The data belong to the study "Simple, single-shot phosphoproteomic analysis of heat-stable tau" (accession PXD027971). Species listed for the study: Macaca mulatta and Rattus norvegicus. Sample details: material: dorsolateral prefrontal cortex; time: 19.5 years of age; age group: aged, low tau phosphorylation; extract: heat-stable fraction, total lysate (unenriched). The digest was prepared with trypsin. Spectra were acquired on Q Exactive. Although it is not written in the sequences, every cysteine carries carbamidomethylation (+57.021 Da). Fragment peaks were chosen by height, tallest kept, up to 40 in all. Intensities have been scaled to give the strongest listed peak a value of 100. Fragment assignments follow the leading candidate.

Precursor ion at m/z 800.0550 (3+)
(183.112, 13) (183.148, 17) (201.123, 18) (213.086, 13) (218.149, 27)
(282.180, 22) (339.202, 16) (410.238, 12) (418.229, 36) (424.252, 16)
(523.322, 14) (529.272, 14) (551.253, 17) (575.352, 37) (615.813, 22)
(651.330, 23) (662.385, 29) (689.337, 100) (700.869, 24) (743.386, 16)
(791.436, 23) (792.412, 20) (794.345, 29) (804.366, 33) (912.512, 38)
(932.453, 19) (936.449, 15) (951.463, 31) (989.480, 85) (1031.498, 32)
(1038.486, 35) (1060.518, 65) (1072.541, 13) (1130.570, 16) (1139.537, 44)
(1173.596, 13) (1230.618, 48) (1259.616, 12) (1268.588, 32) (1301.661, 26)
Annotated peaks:
218.149,y2 +AK
575.352,y5 +PFL
662.385,y6 +S
791.436,y7 +E
951.463,y8 +C
1038.486,y9 +S
1139.537,y10 +T
1268.588,y11 +E
1031.498,b10
1130.570,b11 +V
1259.616,b12 +E
804.366,b15^2 +TSC
201.123,y2-NH3
282.180,b3-NH3
Assignment: VKATGEESTQVETSCESPFLAK (confidence 90%)
PTMs: only the fixed ones; Matched intensity: 35%; Backbone bonds with an ion: 9 of 21; Order taken from the database: V1-Q10, P18-L20, A21-K22